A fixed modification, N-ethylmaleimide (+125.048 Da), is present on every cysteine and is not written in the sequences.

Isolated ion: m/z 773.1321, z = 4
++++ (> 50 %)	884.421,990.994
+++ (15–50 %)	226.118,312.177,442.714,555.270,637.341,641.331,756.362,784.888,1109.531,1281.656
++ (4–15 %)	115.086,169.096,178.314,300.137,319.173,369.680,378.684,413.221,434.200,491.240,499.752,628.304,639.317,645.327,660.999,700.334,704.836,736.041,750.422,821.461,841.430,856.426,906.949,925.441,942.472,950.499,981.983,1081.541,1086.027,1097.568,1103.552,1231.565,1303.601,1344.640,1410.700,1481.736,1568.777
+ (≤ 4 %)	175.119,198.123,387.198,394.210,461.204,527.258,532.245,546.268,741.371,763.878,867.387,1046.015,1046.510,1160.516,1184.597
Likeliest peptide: RPGESTQQPQPAMLSAEPSFEALPLDHR
Reliability: almost certain
Mods: none
Mass error: -1.4 ppm
Intensity explained: 90%
Cleavages seen: 21 of 27
From protein: ferric-chelate reductase (NADPH) (FGENESH: predicted gene_12.111, A0A0K3CNN1)
Measured neutral mass: 3088.499 Da
Assigned peaks: 169.10 = int(PA); 175.12 = y1; 198.12 = int(QP-CO); 226.12 = int(QP); 300.14 = int(PAM); 312.18 = y2; 319.17 = y5++; 369.68 = b7-H2O++; 378.68 = b7++; 394.21 = int(PQPA); 413.22 = int(PAML); 434.20 = b8-NH3++; 442.71 = b8++; 461.20 = int(EPSF); 491.24 = b9++; 527.26 = b5; 546.27 = b10-H2O++; 555.27 = b10++; 628.30 = b6; 637.34 = y5; 639.32 = b12++; 641.33 = y11++; 645.33 = int(PSFEAL); 661.00 = y18+++; 704.84 = b13++; 736.04 = y20+++; 741.37 = y13++; 750.42 = y6; 756.36 = b7; 784.89 = y14++; 821.46 = y7; 841.43 = y15++; 856.43 = a8; 867.39 = b8-NH3; 884.42 = b8; 906.95 = y16++; 942.47 = y17++; 950.50 = y8; 981.98 = y18-H2O++; 990.99 = y18++; 1046.02 = y19-H2O++; 1046.51 = y19-NH3++; 1081.54 = a10; 1097.57 = y9; 1103.55 = y20++; 1109.53 = b10; 1184.60 = y10; 1281.66 = y11; 1410.70 = y12; 1481.74 = y13; 1568.78 = y14

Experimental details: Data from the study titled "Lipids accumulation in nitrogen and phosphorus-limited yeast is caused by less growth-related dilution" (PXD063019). Species in the dataset: Yarrowia lipolytica and Rhodotorula toruloides. Experimental condition: strain: IFO0880; material: cells; method: label-free data-dependent acquisition, Orbitrap Fusion Lumos. Enzymatic digestion was performed using trypsin. The method of fragmentation was HCD.